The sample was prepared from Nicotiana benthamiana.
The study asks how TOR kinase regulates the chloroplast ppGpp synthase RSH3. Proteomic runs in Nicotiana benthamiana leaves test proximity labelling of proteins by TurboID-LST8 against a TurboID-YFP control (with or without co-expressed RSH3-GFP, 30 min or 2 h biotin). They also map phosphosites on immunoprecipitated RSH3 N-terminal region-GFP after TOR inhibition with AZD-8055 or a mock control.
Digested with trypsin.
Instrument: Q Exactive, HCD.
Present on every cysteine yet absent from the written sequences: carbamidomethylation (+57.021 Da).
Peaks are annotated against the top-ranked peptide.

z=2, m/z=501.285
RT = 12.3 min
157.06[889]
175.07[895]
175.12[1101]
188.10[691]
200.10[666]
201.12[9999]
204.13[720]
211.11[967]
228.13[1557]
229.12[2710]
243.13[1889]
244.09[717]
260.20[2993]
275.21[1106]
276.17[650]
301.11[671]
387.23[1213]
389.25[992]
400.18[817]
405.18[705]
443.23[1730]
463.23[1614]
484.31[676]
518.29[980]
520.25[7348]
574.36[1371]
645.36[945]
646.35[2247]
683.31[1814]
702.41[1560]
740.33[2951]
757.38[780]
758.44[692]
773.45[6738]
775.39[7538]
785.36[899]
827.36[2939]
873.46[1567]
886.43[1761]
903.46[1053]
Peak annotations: 201.12 a2, 211.11 b2-H2O, 229.12 b2, 275.21 y2, 387.23 y7++, 400.18 internal AQEA, 574.36 y5, 702.41 y6, 773.45 y7
Ranking:
1) DIAQEAVKK: 99%
PTMs: none
Calculated monoisotopic mass: 1000.5553 Da
Explained intensity: 33%
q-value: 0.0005
Residues whose order the peaks leave open: D1-I2, E5-V7